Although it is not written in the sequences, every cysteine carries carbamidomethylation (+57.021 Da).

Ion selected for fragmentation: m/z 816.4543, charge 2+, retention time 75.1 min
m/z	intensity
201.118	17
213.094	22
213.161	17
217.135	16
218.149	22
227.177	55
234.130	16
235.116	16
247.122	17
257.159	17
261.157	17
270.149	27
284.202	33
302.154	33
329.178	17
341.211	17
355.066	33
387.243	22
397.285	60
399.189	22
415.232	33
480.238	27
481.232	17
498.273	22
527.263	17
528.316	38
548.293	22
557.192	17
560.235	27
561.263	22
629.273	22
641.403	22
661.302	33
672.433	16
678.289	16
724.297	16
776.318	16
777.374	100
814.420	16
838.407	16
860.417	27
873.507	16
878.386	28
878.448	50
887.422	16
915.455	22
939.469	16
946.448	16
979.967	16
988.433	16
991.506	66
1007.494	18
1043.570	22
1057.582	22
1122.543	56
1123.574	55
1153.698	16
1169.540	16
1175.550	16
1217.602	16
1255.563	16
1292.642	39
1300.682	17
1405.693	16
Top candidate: LIIGLMLTPAEFDAK (0.99)
Mods: none; Chemical formula: C76H126N16O21S; Mass error: -3.9 ppm; Cleavages seen: 7 of 14; Measured neutral mass: 1630.894 Da
Labelled peaks:
218.149 → y2
227.177 → b2
302.154 → int GLM
399.189 → int TPAE
415.232 → int IGLM
480.238 → y4
560.235 → int PAEFD
641.403 → b6
777.374 → y7
860.417 → y8-H2O
991.506 → y9
1122.543 → y10
1292.642 → y12

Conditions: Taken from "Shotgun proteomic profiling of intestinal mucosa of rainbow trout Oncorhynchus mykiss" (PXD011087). The sample material stems from Oncorhynchus mykiss. The sample: material: posterior intestinal mucosa; treatment: mock exposure (sterile tryptic soya broth); time: 3 days post exposure; extract: FASP tryptic digest. Digestion of the proteins employed trypsin. Which instrument? TripleTOF 5600.